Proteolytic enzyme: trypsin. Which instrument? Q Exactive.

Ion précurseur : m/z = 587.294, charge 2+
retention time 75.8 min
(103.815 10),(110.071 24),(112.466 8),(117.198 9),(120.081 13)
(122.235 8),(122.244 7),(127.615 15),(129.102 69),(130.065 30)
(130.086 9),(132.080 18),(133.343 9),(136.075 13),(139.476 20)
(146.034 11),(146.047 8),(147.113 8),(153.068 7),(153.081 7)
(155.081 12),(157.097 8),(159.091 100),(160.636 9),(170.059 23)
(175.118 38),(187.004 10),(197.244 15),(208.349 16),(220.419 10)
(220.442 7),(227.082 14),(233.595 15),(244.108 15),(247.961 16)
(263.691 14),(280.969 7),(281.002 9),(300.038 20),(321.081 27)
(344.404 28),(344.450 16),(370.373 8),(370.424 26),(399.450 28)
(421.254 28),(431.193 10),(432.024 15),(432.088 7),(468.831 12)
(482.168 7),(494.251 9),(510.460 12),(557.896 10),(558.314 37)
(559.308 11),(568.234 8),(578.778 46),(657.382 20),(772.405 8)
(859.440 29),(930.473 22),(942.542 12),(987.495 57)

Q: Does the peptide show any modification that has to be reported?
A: The answer is no.

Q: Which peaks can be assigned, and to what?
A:
ion	m/z
imm H	110.071
imm F	120.081
imm W	159.091
y1	175.118
b2	244.108
y3	421.254
y9 2+	494.251
y4	558.314
precursor-NH3 2+	578.778
y5	657.382
y6	772.405
y7	859.440
y8	930.473
y9	987.495

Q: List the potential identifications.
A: WGASDVHFVR (prob. 0.99)

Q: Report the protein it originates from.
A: Glycine--tRNA ligase beta subunit (glyS, P67031, Escherichia coli), residues 150 to 159.

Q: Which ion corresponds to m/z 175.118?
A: m/z 175.118 is assigned as y1, that is, the last residue (R), charge 1+.